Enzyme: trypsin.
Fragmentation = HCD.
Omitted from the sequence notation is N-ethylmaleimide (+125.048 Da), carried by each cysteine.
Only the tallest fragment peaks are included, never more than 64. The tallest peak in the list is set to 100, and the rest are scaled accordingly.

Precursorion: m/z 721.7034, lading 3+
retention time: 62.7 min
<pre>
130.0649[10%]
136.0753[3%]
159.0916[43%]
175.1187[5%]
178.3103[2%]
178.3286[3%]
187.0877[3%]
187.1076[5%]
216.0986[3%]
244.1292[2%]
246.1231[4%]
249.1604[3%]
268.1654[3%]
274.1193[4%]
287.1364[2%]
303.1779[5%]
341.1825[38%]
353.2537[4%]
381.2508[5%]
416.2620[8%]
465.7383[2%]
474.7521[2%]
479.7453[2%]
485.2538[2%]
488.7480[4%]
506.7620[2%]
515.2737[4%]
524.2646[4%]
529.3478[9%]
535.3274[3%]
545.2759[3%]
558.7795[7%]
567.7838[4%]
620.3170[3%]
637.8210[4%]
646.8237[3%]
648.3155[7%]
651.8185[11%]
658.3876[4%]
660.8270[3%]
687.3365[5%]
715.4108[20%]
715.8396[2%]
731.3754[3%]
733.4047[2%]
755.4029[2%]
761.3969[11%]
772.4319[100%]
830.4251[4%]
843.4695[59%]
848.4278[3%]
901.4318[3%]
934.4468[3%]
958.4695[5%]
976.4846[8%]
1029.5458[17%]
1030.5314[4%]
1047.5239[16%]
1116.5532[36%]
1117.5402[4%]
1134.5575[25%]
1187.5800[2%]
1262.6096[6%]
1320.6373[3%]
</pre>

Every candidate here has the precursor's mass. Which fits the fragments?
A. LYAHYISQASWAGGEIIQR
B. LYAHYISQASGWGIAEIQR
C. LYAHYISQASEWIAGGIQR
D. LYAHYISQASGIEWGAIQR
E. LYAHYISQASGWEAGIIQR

A

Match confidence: confident, 99%
Assignments: y1 (175.1187); y2 (303.1779); y3 (416.2620); y4 (529.3478); y5 (658.3876); y6 (715.4108); y7 (772.4319); y8 (843.4695); y9 (1029.5458); y9++ (515.2737); b4 (485.2538); b5 (648.3155); b6 (761.3969); b7 (848.4278); b8 (976.4846); b8++ (488.7480); b9 (1047.5239); b9++ (524.2646); b10 (1134.5575); b10++ (567.7838); b11 (1320.6373); b11++ (660.8270); y7-NH3 (755.4029); y9-NH3++ (506.7620); b7-H2O (830.4251); b8-H2O (958.4695); b8-H2O++ (479.7453); b10-H2O (1116.5532); b10-NH3 (1117.5402); b10-H2O++ (558.7795); b11-H2O++ (651.8185); b12-H2O++ (687.3365); b13-H2O++ (715.8396); a2 (249.1604); a5 (620.3170); a6 (733.4047); int(SQ) (216.0986); int(SW-CO) (246.1231); int(SW) (274.1193); int(SQA) (287.1364); Y immonium (136.0753); W immonium (159.0916)